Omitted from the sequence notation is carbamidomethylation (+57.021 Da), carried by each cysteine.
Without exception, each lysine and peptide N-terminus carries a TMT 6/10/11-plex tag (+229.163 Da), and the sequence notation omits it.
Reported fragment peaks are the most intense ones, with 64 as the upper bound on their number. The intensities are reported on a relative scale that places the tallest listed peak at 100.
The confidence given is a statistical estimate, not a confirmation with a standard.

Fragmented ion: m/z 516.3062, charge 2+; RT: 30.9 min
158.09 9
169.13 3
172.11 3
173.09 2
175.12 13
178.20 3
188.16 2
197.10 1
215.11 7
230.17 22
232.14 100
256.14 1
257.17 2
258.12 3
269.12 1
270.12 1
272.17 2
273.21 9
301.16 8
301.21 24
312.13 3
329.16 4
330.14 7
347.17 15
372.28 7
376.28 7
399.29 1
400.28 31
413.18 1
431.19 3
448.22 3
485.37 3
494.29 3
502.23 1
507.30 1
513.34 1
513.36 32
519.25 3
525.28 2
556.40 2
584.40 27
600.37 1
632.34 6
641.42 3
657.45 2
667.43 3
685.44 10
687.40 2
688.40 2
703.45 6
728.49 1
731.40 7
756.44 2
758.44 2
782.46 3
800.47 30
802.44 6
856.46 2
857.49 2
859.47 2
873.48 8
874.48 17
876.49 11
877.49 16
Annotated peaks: b3 (513.36), b2 (400.28), b4 (584.40), intact tag (230.17), y1 (175.12), y1-17 (158.09), a2 (372.28), y6 (632.34), y5 (519.25), a3 (485.37), y4-17 (431.19), b5 (641.42), y4 (448.22), a4 (556.40), b7 (857.49), parent-18(2+) (507.30), y5-17 (502.23)
Matches:
1. GILAGESR, probability 95%
Cleavages seen: 5 of 7
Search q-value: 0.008

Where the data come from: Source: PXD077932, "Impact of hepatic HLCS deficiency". Taxon: Mus musculus. Conditions of this sample: run type: fraction series; material: liver; genotype: Hlcs floxed; time: 24 h fasted; tmt mix: eGFP-injected control and iCre-injected Hlcs liver knockout; fraction: 15. Enzymatic digestion was performed using trypsin. Fragmentation by HCD; spectra measured on Orbitrap Fusion Lumos.